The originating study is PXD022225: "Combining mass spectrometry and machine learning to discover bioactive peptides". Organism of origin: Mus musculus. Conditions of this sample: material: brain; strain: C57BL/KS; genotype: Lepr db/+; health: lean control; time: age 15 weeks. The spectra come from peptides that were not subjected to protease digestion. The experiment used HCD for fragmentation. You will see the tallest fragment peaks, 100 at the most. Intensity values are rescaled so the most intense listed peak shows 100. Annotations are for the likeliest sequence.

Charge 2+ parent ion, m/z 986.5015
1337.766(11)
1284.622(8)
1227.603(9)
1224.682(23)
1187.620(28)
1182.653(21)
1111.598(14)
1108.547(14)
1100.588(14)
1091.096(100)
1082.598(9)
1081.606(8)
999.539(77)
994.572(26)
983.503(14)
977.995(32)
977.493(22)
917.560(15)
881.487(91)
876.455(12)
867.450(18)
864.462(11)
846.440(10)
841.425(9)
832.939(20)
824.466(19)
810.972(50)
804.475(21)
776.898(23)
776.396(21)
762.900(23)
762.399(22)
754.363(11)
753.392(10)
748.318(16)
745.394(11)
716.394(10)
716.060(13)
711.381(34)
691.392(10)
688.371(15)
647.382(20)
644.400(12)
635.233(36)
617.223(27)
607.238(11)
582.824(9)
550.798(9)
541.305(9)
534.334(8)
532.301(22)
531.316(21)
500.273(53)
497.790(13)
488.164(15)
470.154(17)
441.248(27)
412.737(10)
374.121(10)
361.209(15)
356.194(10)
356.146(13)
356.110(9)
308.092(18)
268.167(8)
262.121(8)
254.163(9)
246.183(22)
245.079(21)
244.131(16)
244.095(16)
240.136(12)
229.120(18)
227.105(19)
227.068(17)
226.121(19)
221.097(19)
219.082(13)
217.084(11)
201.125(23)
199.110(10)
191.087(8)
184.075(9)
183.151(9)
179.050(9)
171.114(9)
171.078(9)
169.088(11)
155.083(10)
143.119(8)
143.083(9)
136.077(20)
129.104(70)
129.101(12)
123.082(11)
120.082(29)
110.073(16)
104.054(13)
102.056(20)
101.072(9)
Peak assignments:
b5+ 635.233
p-NH3++ 977.995
imm. F 120.082
b5-H2O+ 617.223
y12+ 1224.682
b14++ isotope 776.898
p-H2O++ 977.493
b14++ 776.396
b2+ 245.079
a1+ 102.056
b15++ 832.939
y2+ 221.097
b16-H2O++ 867.450
b4-H2O+ 470.154
b2-H2O+ 227.068
b6+ 748.318
imm. H 110.073
b4+ 488.164
y7+ 688.371
b9-H2O+ 1108.547
y10+ 983.503
y11+ 1111.598
imm. M 104.054
b16++ 876.455
a5+ 607.238
y13+ 1337.766
y8+ 745.394
y16++ 864.462
a2+ 217.084
b3+ 374.121
y9+ 846.440
b3-H2O+ 356.110
b10+ 1227.603
int. PGI 268.167
b11+ 1284.622
Ranked matches: {"EDENFILKHTGPGILSMA": "99%"}
Modified residues: none
Molecular formula: C87H138N22O28S
Mass error: +5.7 ppm
Intensity explained: 31%
Bonds covered: 13 of 17
Residues the ladder does not order: E1-D2, P12-I14, M17-A18